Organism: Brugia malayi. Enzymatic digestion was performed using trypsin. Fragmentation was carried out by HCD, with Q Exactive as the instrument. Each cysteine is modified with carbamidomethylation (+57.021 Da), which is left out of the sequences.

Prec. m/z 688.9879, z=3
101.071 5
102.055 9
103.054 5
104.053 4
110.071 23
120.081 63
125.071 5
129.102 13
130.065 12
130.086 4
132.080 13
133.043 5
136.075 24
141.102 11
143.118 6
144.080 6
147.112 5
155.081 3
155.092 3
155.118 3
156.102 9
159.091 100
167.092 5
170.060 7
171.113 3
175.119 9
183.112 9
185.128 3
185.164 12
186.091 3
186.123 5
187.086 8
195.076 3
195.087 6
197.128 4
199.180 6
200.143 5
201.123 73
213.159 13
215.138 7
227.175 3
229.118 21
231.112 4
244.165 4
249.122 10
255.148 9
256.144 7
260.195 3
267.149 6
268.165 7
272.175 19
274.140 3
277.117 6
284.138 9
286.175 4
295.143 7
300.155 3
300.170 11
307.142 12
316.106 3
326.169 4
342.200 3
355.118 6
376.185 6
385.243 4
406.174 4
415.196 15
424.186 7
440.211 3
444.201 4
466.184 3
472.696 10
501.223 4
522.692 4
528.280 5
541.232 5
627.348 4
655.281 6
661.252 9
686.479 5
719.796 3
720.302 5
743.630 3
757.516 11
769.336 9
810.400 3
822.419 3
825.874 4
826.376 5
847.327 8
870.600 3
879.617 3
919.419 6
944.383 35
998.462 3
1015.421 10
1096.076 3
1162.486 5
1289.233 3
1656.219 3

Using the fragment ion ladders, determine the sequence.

The neutral mass calculated from the precursor m/z 688.9879 and charge 3+ is 2063.942 Da.

y series read C-terminus first; origin at water plus a proton (19.018):
y1 147.112: +128.094 = K
y2 307.142: +160.030 = C(+57.02)
y3 444.201: +137.059 = H
y4 501.223: +57.022 = G
y5 661.252: +160.029 = C(+57.02)
y6 847.327: +186.075 = W
y7 944.383: +97.056 = P
y8 1015.421: +71.038 = A
y9 1162.486: +147.065 = F
Final y -> MH+: 902.46 = an unresolved gap

b-ion ladder, read starting at the N-terminus, from a single proton (1.007):
b2 229.118: +228.111 = a mass that would fit D + L/I, or E + V, or M + P
b3 415.196: +186.078 = W
b4 528.280: +113.084 = L/I
b5 627.348: +99.068 = V

Between the cleavages of b 627.348 and y 1162.486, by the precursor mass: 276.12 = a mass that would fit E + F

Combined: <228.111>WLV<276.12>FAPWCGHCK. These steps give only the mass of each gap. Read L as L or I.

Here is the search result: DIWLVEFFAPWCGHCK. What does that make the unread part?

228.111 = DI (calculated 228.111)
276.12 = EF (calculated 276.111)
Whole peptide: calculated 2063.939 Da, measured 2063.942.

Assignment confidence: 99%
Labelled peaks: 159.091: W immonium, 201.123: a2, 120.081: F immonium, 944.383: y7, 110.071: H immonium, 229.118: b2, 272.175: internal-IW-CO, 415.196: b3, 129.102: y1-H2O, 213.159: internal-LV, 185.164: internal-LV-CO, 307.142: y2, 300.170: internal-IW, 1015.421: y8, 472.696: y7++, 249.122: internal-EF-CO, 661.252: y5, 102.055: E immonium, 769.336: y12++, 284.138: internal-PW, 847.327: y6, 295.143: internal-FF, 424.186: internal-EFF, 256.144: internal-PW-CO, 655.281: y10++, 277.117: internal-EF, 355.118: internal-CGH, 376.185: internal-VEF, 267.149: internal-FF-CO, 195.087: internal-GH, 826.376: y13++ iso1, 528.280: b4, 147.112: y1, 1162.486: y9, 133.043: C(cam) immonium, 720.302: y11++ iso1, 167.092: internal-GH-CO, 825.874: y13++, 501.223: y4, 406.174: internal-EFF-H2O, 130.086: y1-NH3, 444.201: y3, 627.348: b5, 342.200: internal-LVE, 719.796: y11++